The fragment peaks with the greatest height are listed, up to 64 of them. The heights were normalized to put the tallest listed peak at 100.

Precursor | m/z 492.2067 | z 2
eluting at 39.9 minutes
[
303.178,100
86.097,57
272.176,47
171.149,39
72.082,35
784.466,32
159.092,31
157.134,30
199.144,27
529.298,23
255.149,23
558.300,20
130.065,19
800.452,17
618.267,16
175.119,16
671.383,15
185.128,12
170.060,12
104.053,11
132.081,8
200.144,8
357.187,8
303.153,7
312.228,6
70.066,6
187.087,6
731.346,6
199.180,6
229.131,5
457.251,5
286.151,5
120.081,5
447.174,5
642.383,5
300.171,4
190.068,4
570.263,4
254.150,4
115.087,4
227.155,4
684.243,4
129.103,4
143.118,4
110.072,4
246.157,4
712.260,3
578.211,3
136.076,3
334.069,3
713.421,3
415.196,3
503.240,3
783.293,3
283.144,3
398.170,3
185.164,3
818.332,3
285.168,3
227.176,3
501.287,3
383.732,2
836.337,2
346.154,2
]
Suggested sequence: EGTGWM[+15.9949]MR [outside chance, 30%]; EGTGWMM[+15.9949]R [outside chance, 25%]
The peaks do not settle the modification site.
Labelled peaks, assuming the first: 104.053 imm M, 159.092 imm W, 175.119 y1
Another precursor seems to contribute: ALSALPGVEK (2+), giving 185.128 b2, 529.298 y5, 642.383 y6, 713.421 y7, 800.452 y8

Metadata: organism=Paracoccus denitrificans SD1. Experimental condition: material: cells. Protease: trypsin. Instrument: Orbitrap Exploris 480 (fragmentation by HCD).